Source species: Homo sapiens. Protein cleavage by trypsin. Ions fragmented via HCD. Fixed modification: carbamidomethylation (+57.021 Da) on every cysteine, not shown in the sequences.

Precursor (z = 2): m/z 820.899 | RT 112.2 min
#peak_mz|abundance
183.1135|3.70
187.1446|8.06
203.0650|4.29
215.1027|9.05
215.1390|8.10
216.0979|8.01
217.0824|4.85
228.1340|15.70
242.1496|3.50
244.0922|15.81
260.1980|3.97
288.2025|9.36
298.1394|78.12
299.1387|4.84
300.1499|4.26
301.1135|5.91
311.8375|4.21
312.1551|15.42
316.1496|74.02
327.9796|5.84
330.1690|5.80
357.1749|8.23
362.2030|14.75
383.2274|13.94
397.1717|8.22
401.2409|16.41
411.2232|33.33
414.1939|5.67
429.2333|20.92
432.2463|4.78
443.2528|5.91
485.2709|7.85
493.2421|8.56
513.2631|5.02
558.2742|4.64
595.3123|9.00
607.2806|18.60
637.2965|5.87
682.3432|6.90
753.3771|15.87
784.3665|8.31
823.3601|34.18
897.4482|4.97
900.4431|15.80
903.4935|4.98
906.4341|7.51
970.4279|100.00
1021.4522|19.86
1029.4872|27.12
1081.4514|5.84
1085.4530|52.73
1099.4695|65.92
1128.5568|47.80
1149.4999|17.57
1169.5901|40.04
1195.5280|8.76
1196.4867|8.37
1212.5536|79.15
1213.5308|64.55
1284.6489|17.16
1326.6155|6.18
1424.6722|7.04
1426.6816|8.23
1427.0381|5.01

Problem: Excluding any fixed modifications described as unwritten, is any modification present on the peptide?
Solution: Yes. Modification entry: deamidation on Q9.

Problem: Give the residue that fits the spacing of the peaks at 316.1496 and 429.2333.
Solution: Taking the difference yields 113.0837, in agreement with leucine or isoleucine (L/I), residue mass 113.0841.

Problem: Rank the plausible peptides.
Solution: VDTILEFSQ[Deamidated]NMNTK (0.95)

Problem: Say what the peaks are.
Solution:
  362.2030 y3
  493.2421 y4
  607.2806 y5
  823.3601 y7
  970.4279 y8
  1099.4695 y9
  1212.5536 y10
  1426.6816 y12
  215.1027 b2
  316.1496 b3
  429.2333 b4
  1081.4514 y9-18
  1195.5280 y10-17
  298.1394 b3-18
  411.2232 b4-18
  401.2409 a4
  187.1446 internal TI-28
  215.1390 internal TI
  216.0979 internal NT
  217.0824 internal DT
  244.0922 internal Q[Deamidated]N

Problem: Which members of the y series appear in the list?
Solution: y3, y4, y5, y7, y8, y9, y10 and y12.

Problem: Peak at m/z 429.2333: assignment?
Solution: You are looking at b4 at m/z 429.2333, which corresponds to the first 4 residues (VDTI), charge 1+.

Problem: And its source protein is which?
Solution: Exportin-1 (XPO1, O14980), residues 63 to 76.

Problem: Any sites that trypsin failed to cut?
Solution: None.